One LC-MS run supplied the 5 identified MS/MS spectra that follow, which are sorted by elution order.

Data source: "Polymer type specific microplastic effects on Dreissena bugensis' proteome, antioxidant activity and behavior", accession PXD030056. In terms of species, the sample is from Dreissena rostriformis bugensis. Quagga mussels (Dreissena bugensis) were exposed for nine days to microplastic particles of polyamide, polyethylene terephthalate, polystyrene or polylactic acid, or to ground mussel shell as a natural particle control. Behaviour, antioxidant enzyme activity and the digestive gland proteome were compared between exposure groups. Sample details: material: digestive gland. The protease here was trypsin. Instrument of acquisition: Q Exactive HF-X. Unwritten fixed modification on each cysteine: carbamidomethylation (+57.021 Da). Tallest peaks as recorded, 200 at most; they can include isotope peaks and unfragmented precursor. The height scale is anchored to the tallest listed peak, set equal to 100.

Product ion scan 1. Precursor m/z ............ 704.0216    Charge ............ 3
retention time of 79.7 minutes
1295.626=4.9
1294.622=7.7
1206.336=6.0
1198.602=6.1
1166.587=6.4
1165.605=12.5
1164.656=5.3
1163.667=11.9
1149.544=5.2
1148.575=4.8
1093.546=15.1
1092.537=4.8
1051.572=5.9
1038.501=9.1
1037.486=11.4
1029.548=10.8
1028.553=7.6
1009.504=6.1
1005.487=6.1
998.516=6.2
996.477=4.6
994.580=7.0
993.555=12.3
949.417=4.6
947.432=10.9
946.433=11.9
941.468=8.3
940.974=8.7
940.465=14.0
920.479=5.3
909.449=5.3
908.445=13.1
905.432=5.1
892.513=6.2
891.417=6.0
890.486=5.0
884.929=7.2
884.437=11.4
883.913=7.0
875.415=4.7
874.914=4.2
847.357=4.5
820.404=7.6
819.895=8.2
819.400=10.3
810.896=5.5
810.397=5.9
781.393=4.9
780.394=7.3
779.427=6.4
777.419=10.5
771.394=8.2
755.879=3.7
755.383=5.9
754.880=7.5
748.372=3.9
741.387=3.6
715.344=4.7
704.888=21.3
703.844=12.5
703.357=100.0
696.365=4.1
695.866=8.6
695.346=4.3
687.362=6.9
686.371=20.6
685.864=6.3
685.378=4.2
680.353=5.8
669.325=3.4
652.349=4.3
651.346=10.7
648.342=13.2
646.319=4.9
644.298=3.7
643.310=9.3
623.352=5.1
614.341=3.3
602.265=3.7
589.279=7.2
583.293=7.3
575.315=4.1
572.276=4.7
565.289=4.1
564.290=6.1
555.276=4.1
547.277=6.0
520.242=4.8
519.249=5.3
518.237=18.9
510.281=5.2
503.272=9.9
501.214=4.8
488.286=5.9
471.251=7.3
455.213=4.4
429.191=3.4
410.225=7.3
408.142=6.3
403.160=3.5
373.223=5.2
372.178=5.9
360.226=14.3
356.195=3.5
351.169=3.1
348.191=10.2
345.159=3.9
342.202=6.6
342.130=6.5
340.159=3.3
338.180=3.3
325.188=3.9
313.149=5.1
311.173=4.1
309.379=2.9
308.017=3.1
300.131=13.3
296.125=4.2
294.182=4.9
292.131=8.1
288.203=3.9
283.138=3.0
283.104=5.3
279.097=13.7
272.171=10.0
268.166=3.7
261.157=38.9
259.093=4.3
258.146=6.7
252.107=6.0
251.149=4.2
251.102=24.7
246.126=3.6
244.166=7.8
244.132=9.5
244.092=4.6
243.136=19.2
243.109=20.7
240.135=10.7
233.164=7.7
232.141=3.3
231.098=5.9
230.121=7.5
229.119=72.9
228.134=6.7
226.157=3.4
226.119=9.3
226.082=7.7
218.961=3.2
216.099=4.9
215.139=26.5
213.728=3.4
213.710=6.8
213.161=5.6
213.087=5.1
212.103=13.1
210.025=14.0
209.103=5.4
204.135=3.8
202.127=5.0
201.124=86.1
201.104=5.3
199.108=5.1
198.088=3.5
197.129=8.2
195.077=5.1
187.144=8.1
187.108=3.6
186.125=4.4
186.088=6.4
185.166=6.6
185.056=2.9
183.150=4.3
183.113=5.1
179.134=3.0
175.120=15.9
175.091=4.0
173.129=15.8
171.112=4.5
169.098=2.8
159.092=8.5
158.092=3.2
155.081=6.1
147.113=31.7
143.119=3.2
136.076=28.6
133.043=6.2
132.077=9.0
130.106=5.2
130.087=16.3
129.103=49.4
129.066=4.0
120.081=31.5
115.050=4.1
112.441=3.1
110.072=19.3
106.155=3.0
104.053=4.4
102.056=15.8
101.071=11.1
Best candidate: VELEETLEKEQEYQVNK at M+2
Conf.: 0.99
Bonds covered: 14 of 16
Identified fragments:
| m/z | ion |
|---|---|
| 101.071 | Q immonium |
| 102.056 | E immonium |
| 129.103 | y1-H2O |
| 130.087 | y1-NH3 |
| 130.106 | y1-H2O iso1 |
| 136.076 | Y immonium |
| 147.113 | y1 |
| 201.124 | a2 |
| 202.127 | a2 iso1 |
| 229.119 | b2 |
| 230.121 | b2 iso1 |
| 244.132 | y2-NH3 |
| 261.157 | y2 |
| 342.202 | b3 |
| 360.226 | y3 |
| 372.178 | int(ELE) |
| 471.251 | b4 |
| 488.286 | y4 |
| 519.249 | y8²⁺ |
| 520.242 | int(EYQV) |
| 583.293 | y9²⁺ |
| 651.346 | y5 |
| 652.349 | y5 iso1 |
| 695.346 | y11-H2O²⁺ |
| 754.880 | y12²⁺ |
| 755.383 | y12²⁺ iso1 |
| 755.879 | y12²⁺ iso2 |
| 780.394 | y6 |
| 781.393 | y6 iso1 |
| 810.397 | y13-H2O²⁺ |
| 810.896 | y13-H2O²⁺ iso1 |
| 819.400 | y13²⁺ |
| 819.895 | y13²⁺ iso1 |
| 820.404 | y13²⁺ iso2 |
| 874.914 | b14²⁺ |
| 875.415 | b14²⁺ iso1 |
| 883.913 | y14²⁺ |
| 891.417 | y7-NH3 |
| 908.445 | y7 |
| 909.449 | y7 iso1 |
| 940.465 | y15²⁺ |
| 940.974 | y15²⁺ iso1 |
| 941.468 | y15²⁺ iso2 |
| 996.477 | y16-NH3²⁺ |
| 1037.486 | y8 |
| 1148.575 | y9-NH3 |
| 1165.605 | y9 |
| 1294.622 | y10 |
| 1295.626 | y10 iso1 |

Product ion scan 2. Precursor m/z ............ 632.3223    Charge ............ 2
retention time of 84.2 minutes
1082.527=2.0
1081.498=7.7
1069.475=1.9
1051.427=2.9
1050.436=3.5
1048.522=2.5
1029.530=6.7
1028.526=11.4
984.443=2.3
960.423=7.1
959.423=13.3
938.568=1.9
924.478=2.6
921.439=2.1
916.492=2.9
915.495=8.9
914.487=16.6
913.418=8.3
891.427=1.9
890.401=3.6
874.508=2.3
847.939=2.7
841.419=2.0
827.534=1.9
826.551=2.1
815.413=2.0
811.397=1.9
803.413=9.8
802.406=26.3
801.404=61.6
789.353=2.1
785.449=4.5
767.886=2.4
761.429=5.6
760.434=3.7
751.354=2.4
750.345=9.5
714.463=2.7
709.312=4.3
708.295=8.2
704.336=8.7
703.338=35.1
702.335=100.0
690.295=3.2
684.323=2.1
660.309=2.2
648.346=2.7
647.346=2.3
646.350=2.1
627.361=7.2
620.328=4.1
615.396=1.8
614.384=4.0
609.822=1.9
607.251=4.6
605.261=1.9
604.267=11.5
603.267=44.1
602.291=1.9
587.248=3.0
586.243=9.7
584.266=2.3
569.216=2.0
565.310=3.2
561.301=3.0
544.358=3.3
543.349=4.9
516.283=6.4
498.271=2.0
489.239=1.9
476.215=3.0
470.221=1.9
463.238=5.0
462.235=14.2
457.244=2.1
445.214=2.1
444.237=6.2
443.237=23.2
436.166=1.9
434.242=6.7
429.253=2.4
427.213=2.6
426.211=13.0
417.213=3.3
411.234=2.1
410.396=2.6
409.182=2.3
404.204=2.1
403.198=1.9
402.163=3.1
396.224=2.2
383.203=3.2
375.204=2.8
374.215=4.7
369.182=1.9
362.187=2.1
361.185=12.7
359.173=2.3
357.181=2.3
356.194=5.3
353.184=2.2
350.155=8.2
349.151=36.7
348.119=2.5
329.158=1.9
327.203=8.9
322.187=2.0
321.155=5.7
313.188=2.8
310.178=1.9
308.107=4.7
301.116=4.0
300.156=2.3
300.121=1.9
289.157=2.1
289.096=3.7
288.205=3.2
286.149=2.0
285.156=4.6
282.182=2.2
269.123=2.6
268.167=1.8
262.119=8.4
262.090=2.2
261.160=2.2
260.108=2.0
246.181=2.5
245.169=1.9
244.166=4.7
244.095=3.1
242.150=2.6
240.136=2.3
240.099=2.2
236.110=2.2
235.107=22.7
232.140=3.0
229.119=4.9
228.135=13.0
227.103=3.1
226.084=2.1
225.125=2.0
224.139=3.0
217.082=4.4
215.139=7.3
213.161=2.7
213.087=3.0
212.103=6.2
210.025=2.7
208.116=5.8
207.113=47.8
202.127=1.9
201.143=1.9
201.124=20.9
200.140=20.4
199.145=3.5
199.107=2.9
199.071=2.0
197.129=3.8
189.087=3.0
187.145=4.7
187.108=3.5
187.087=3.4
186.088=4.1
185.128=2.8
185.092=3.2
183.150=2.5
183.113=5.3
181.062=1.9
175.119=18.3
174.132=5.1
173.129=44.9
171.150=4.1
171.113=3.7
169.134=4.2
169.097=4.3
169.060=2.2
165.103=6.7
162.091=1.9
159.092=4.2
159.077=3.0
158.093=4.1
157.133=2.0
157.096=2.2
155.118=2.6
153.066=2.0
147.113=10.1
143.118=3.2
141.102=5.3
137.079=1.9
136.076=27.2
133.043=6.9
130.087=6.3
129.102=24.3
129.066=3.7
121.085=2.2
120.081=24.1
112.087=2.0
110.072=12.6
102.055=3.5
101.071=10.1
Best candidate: SFNLVVCPNGR at M+1
Conf.: 0.99
Bonds covered: 8 of 10
Identified fragments:
| m/z | ion |
|---|---|
| 112.087 | R-NH3 immonium |
| 120.081 | F immonium |
| 121.085 | F immonium iso1 |
| 133.043 | C(cam) immonium |
| 158.093 | y1-NH3 |
| 171.150 | int(VV-CO) |
| 175.119 | y1 |
| 199.145 | int(VV) |
| 200.140 | int(NL-CO) |
| 201.143 | int(NL-CO) iso1 |
| 207.113 | a2 |
| 208.116 | a2 iso1 |
| 212.103 | int(PN) |
| 213.161 | int(LV) |
| 228.135 | int(NL) |
| 232.140 | y2 |
| 235.107 | b2 |
| 236.110 | b2 iso1 |
| 260.108 | int(VC) |
| 262.119 | int(FN) |
| 269.123 | int(PNG) |
| 321.155 | a3 |
| 327.203 | int(NLV) |
| 329.158 | y3-NH3 |
| 349.151 | b3 |
| 350.155 | b3 iso1 |
| 359.173 | int(VVC) |
| 375.204 | int(FNL) |
| 426.211 | y4-NH3 |
| 427.213 | y4-NH3 iso1 |
| 434.242 | a4 |
| 443.237 | y4 |
| 444.237 | y4 iso1 |
| 462.235 | b4 |
| 463.238 | b4 iso1 |
| 561.301 | b5 |
| 586.243 | y5-NH3 |
| 587.248 | y5-NH3 iso1 |
| 603.267 | y5 |
| 604.267 | y5 iso1 |
| 702.335 | y6 |
| 703.338 | y6 iso1 |
| 704.336 | y6 iso2 |
| 801.404 | y7 |
| 802.406 | y7 iso1 |
| 803.413 | y7 iso2 |
| 914.487 | y8 |
| 915.495 | y8 iso1 |
| 916.492 | y8 iso2 |
| 1028.526 | y9 |
| 1029.530 | y9 iso1 |

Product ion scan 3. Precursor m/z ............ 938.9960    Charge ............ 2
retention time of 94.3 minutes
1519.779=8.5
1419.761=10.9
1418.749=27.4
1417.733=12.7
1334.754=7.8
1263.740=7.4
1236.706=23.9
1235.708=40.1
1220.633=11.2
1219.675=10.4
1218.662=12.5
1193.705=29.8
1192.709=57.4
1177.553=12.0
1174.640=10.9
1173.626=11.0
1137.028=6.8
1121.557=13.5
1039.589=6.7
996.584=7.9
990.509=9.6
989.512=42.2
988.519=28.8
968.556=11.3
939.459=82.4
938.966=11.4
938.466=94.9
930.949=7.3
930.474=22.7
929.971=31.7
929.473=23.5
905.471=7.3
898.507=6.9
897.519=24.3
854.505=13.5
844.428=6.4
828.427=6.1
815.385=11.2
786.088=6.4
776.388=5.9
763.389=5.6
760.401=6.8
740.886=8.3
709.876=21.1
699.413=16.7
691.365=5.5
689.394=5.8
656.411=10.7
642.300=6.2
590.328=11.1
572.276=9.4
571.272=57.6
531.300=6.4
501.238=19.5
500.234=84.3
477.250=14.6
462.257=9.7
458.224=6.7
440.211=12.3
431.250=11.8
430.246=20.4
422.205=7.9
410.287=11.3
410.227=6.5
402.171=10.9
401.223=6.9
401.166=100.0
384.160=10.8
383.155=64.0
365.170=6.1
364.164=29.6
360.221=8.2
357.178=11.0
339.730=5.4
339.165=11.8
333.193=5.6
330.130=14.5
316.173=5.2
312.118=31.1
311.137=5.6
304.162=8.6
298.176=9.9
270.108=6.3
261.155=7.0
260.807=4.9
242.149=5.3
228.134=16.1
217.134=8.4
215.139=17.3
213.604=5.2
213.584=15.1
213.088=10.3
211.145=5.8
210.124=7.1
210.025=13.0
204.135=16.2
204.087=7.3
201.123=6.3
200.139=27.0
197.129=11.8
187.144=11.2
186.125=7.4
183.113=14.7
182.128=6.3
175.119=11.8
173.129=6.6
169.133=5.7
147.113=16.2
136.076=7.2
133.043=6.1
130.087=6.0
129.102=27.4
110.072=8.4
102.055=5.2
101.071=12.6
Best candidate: QVETPFGKPSDVLLCGK at M+2
Conf.: 0.99
Bonds covered: 11 of 16
Identified fragments:
| m/z | ion |
|---|---|
| 101.071 | a1 |
| 102.055 | E immonium |
| 129.102 | y1-H2O |
| 130.087 | y1-NH3 |
| 133.043 | C(cam) immonium |
| 147.113 | y1 |
| 186.125 | y2-H2O |
| 200.139 | a2 |
| 204.135 | y2 |
| 210.124 | b2-H2O |
| 228.134 | b2 |
| 339.165 | b3-H2O |
| 357.178 | b3 |
| 364.164 | y3 |
| 365.170 | y3 iso1 |
| 440.211 | b4-H2O |
| 458.224 | b4 |
| 477.250 | y4 |
| 590.328 | y5 |
| 689.394 | y6 |
| 691.365 | b13-NH3²⁺ |
| 929.473 | p-NH3²⁺ |
| 929.971 | p-NH3²⁺ iso1 |
| 930.474 | p-NH3²⁺ iso2 |
| 988.519 | y9 |
| 1173.626 | y11 |
| 1174.640 | y11 iso1 |
| 1417.733 | y13 |

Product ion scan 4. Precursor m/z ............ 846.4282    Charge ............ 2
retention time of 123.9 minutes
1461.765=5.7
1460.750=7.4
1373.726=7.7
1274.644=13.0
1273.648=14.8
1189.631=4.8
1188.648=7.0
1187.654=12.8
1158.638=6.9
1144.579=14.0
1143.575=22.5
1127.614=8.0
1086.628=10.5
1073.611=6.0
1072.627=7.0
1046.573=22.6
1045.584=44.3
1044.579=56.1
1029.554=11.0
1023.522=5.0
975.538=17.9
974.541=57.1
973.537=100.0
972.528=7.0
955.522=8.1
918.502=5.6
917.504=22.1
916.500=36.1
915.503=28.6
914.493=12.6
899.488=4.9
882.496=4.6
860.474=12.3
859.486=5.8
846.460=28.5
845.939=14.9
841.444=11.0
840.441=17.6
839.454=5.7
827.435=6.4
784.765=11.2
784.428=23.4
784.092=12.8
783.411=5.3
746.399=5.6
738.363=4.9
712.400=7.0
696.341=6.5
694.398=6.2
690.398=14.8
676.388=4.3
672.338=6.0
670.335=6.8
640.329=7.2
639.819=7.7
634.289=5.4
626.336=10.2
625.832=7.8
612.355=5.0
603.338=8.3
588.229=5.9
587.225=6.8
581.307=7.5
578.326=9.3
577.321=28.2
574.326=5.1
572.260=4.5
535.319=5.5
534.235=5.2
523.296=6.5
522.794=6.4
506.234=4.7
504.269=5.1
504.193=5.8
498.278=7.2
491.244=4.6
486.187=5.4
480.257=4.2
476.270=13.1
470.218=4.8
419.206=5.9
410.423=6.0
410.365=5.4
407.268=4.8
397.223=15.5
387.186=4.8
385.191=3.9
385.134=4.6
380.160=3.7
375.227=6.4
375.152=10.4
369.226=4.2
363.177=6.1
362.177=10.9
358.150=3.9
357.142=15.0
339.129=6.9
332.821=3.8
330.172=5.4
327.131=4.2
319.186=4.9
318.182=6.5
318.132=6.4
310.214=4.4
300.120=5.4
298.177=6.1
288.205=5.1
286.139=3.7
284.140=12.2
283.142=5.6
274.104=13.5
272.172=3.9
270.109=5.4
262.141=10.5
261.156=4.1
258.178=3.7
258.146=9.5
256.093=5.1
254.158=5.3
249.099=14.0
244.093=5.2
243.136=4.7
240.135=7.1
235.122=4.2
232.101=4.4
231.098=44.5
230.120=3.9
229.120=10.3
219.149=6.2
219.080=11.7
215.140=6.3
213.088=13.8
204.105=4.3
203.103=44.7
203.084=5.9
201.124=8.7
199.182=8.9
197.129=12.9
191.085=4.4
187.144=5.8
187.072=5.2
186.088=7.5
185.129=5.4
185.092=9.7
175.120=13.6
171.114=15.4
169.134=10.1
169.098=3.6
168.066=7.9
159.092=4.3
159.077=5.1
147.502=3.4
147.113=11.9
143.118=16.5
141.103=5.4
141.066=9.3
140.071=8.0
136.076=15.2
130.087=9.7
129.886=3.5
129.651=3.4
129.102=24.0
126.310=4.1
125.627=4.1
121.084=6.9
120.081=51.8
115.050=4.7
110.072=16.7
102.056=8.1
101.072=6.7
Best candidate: TESGETLPWITTLDK at M+1
Conf.: 0.99
Bonds covered: 12 of 14
Identified fragments:
| m/z | ion |
|---|---|
| 102.056 | E immonium |
| 129.102 | y1-H2O |
| 130.087 | y1-NH3 |
| 147.113 | y1 |
| 159.092 | W immonium |
| 203.103 | a2 |
| 204.105 | a2 iso1 |
| 213.088 | b2-H2O |
| 231.098 | b2 |
| 232.101 | b2 iso1 |
| 256.093 | int(ESG-H2O) |
| 262.141 | y2 |
| 274.104 | int(ESG) |
| 300.120 | b3-H2O |
| 318.132 | b3 |
| 357.142 | b4-H2O |
| 375.152 | b4 |
| 375.227 | y3 |
| 397.223 | int(LPW) |
| 476.270 | y4 |
| 486.187 | b5-H2O |
| 504.193 | b5 |
| 577.321 | y5 |
| 578.326 | y5 iso1 |
| 587.225 | b6-H2O |
| 588.229 | b6-H2O iso1 |
| 690.398 | y6 |
| 712.400 | int(PWITTL) |
| 955.522 | y8-H2O |
| 973.537 | y8 |
| 974.541 | y8 iso1 |
| 975.538 | y8 iso2 |
| 1086.628 | y9 |
| 1187.654 | y10 |
| 1188.648 | y10 iso1 |
| 1373.726 | y12 |
| 1460.750 | y13 |
| 1461.765 | y13 iso1 |

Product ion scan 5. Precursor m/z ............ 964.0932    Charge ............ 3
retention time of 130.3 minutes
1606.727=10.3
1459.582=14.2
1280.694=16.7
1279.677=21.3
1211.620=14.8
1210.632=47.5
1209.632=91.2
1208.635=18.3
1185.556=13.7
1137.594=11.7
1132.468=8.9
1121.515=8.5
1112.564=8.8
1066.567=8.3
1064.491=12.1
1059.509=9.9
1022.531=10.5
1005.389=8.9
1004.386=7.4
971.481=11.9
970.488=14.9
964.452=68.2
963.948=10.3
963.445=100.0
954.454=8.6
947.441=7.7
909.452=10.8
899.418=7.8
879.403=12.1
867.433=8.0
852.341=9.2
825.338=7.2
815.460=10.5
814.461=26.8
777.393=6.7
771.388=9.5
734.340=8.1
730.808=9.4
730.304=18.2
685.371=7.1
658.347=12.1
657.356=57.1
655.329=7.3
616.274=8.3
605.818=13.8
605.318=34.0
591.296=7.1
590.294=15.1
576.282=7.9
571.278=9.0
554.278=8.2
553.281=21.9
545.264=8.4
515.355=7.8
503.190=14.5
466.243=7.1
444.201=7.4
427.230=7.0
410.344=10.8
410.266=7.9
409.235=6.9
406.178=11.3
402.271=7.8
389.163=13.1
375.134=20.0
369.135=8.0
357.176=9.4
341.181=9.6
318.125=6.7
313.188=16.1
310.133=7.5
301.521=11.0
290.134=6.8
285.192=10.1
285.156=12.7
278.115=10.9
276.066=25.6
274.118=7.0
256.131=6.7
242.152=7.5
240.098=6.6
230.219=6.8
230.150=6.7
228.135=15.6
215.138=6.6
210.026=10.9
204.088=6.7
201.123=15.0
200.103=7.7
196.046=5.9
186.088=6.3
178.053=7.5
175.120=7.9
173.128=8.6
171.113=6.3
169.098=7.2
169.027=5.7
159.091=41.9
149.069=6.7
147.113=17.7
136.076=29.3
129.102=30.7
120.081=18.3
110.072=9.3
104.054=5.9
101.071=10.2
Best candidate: CDVQIMLDVLGADPTEQACEAECHK at M+1
Conf.: 0.90
Bonds covered: 9 of 24
Identified fragments:
| m/z | ion |
|---|---|
| 101.071 | Q immonium |
| 104.054 | M immonium |
| 110.072 | H immonium |
| 129.102 | y1-H2O |
| 147.113 | y1 |
| 276.066 | b2 |
| 375.134 | b3 |
| 444.201 | y3 |
| 503.190 | b4 |
| 616.274 | b5 |
| 730.304 | y12²⁺ |
| 730.808 | y12²⁺ iso1 |
| 1004.386 | y8 |
| 1005.389 | y8 iso1 |
| 1132.468 | y9 |
| 1459.582 | y12 |